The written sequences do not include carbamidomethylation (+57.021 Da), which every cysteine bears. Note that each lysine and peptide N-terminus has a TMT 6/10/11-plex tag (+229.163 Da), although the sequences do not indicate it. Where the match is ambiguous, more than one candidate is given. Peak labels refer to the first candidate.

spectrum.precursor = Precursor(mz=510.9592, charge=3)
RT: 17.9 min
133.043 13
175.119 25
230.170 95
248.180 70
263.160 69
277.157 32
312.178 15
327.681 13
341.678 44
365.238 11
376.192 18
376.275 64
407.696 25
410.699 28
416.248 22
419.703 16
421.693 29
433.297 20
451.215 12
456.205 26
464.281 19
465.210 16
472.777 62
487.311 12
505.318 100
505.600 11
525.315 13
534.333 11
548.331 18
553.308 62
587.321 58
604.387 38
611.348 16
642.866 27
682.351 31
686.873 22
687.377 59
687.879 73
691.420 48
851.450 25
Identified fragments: nothing assigned
Suggested sequence: unknown

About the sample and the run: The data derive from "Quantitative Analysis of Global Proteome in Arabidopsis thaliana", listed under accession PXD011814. The origin of the sample is Arabidopsis thaliana. Quantitative proteomics of Arabidopsis thaliana seedlings comparing the gr1 mutant with wild type. Samples were TMT 6-plex labelled, pooled and fractionated by high pH reverse-phase HPLC, so each run is one fraction of the mixed sample. Experimental condition: material: seedling. The enzyme used for digestion was trypsin. Instrument = Q Exactive; fragmentation = HCD.